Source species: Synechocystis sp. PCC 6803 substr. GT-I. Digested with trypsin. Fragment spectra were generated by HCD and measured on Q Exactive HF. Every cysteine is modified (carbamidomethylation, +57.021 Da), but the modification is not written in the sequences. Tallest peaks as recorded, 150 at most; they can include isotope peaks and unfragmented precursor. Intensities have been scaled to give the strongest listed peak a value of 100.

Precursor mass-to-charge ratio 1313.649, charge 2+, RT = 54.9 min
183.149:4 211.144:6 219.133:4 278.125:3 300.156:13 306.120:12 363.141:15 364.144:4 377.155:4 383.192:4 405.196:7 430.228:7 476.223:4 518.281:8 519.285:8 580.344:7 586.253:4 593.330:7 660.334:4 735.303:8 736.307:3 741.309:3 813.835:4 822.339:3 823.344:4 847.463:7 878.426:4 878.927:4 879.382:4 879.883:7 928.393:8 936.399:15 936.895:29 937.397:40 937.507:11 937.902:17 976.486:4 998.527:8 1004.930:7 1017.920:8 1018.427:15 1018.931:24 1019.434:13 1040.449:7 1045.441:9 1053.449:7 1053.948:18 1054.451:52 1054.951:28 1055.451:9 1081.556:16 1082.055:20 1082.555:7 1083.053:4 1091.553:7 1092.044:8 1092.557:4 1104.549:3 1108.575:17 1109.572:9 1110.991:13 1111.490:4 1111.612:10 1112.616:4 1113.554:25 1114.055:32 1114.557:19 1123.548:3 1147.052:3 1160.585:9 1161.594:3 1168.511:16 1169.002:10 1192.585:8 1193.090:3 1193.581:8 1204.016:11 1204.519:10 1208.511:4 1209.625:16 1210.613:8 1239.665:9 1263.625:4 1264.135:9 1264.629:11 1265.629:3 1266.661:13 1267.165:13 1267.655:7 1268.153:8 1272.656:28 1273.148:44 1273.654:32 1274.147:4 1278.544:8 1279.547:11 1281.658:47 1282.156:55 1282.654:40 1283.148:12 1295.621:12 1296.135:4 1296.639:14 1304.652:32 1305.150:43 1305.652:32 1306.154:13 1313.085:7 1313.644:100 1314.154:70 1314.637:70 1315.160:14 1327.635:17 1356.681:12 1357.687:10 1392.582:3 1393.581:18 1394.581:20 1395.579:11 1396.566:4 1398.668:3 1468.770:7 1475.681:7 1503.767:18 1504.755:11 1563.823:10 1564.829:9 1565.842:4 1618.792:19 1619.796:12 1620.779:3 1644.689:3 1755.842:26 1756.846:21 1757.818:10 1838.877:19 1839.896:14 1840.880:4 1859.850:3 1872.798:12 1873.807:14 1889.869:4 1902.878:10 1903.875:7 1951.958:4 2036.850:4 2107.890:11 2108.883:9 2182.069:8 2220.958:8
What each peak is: 1313.644 precursor++, 1314.154 precursor++ isotope, 1282.156 precursor-CH4SO++ isotope, 1281.658 precursor-CH4SO++, 1305.150 precursor-H2O++ isotope, 1282.654 precursor-CH4SO++ 2nd isotope, 1304.652 precursor-H2O++, 1305.652 precursor-H2O++ 2nd isotope, 1114.055 y20++ isotope, 1755.842 y16, 1113.554 y20++, 1756.846 y16 isotope, 1082.055 y20-CH4SO++ isotope, 1114.557 y20++ 2nd isotope, 1838.877 y17-CH4SO, 1618.792 y15, 1503.767 y14, 1108.575 y11, 1209.625 y12, 1081.556 y20-CH4SO++, 300.156 b3, 1306.154 precursor-H2O++ 3rd isotope, 1619.796 y15 isotope, 1356.681 y13, 1283.148 precursor-CH4SO++ 3rd isotope, 1902.878 y17, 1357.687 y13 isotope, 1109.572 y11 isotope, 1160.585 y22-CH4SO++, 1192.585 y22++, 1082.555 y20-CH4SO++ 2nd isotope, 430.228 int NTTL, 1903.875 y17 isotope, 1091.553 y11-NH3, 847.463 y8, 593.330 b6-H2O, 1092.557 y11-NH3 isotope, 878.426 y16++, 1083.053 y20-CH4SO++ 3rd isotope, 383.192 b4-H2O, 878.927 y16++ isotope, 1951.958 y18-CH4SO, 1123.548 b10, 1193.090 y22++ isotope, 1104.549 y20-H2O++
Candidate peptides: {"EIGTPIIM[Oxidation]HDFFTGGFTANTTLAR": 0.99}
PTMs: oxidation on M8 | Elemental formula: C118H180N30O36S | Calculated monoisotopic mass: 2625.2897 Da | Explained intensity: 43% | Bonds covered: 11 of 23 | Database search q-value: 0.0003 | Protein match: Ribulose bisphosphate carboxylase large chain (cbbL, P54205) | Position in protein: 254-277 | Protein's organism: Synechocystis sp.